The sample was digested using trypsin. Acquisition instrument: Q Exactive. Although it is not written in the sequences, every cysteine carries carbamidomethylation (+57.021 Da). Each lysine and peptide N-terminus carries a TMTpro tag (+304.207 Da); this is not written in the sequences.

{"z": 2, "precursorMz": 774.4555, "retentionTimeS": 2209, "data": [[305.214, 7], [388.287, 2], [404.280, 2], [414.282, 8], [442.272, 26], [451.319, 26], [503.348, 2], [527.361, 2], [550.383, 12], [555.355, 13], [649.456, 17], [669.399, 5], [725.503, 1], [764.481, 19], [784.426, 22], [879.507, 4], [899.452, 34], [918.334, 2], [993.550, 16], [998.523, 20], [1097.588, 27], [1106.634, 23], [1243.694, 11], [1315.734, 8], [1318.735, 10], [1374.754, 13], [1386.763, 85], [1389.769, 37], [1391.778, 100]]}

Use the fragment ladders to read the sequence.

Charge 2+ and m/z 774.4555 put the neutral mass of the precursor at 1546.896 Da.

The y ladder begins at 19.018 (water plus a proton) and is read from the C-terminus:
y1 451.319: +432.301 = K(+304.21)
y2 550.383: +99.064 = V
y3 649.456: +99.073 = V
y4 764.481: +115.025 = D
y5 879.507: +115.026 = D
y6 993.550: +114.043 = N
y7 1106.634: +113.084 = L/I
Interval from the last y ion to the full peptide (MH+): 441.27 = H with the terminal +304.21

In the b series, reading runs from the N-terminus and begins at a proton (1.007):
b1 442.272: +441.265 = H with the terminal +304.21
b2 555.355: +113.083 = L/I
b3 669.399: +114.044 = N
b4 784.426: +115.027 = D
b5 899.452: +115.026 = D
b6 998.523: +99.071 = V
b7 1097.588: +99.065 = V
The last b ion falls 432.31 short of MH+ minus water, which corresponds to K(+304.21)

HLNDDVVK is the matched peptide, and its calculated mass is 1546.896 Da. Caveat: nothing in these steps tells L from I.

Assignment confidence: 0.99
Annotation: 305.214 = cleaved tag; 414.282 = a1; 442.272 = b1; 451.319 = y1; 527.361 = a2; 550.383 = y2; 555.355 = b2; 649.456 = y3; 669.399 = b3; 764.481 = y4; 784.426 = b4; 879.507 = y5; 899.452 = b5; 993.550 = y6; 998.523 = b6; 1097.588 = b7; 1106.634 = y7